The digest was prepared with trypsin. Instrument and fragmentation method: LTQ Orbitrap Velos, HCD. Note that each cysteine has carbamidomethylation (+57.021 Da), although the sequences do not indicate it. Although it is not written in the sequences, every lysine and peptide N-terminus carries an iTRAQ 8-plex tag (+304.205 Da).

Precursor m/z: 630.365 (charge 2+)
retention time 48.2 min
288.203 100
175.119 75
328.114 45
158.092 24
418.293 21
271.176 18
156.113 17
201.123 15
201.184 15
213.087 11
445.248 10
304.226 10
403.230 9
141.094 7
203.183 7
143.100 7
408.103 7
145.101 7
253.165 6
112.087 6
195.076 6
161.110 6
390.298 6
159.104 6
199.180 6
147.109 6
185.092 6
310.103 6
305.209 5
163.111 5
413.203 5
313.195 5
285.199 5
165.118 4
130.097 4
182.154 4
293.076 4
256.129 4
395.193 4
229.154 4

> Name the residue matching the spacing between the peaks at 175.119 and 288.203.
It works out to 113.084, which fits leucine or isoleucine (L/I) (residue mass 113.084).

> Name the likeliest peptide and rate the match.
LLNPDDLR (very strong, 99%)

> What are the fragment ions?
112.087: immonium R-NH3, 158.092: y1-NH3, 175.119: y1, 185.092: int. PD-CO, 213.087: int. PD, 271.176: y2-NH3, 288.203: y2, 305.209: cleaved tag, 328.114: int. PDD, 390.298: a1, 403.230: y3, 413.203: y7-NH3^2, 418.293: b1